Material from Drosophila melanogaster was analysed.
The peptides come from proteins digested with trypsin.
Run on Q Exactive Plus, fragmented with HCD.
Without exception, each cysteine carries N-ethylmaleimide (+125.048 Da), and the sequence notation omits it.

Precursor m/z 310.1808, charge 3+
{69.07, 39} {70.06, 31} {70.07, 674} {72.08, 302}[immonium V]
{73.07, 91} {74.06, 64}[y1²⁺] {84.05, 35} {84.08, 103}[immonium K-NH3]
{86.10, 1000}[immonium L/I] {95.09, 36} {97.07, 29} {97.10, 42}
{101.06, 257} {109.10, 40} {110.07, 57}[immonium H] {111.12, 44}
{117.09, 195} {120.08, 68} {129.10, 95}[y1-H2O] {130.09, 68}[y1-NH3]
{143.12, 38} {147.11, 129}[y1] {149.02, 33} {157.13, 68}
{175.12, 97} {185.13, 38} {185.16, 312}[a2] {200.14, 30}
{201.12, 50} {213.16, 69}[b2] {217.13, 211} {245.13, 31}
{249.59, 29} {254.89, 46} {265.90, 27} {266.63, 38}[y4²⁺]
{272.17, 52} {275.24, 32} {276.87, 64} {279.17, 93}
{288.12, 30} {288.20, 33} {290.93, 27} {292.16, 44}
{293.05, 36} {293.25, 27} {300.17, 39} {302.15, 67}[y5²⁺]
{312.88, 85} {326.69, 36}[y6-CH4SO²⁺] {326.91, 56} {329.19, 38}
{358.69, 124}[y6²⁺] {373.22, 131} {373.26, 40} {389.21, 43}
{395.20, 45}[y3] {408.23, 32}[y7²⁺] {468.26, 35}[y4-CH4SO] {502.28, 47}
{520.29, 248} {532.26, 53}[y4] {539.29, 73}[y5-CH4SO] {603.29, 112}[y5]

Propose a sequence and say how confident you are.
LVIAHM(+15.99)TK - confident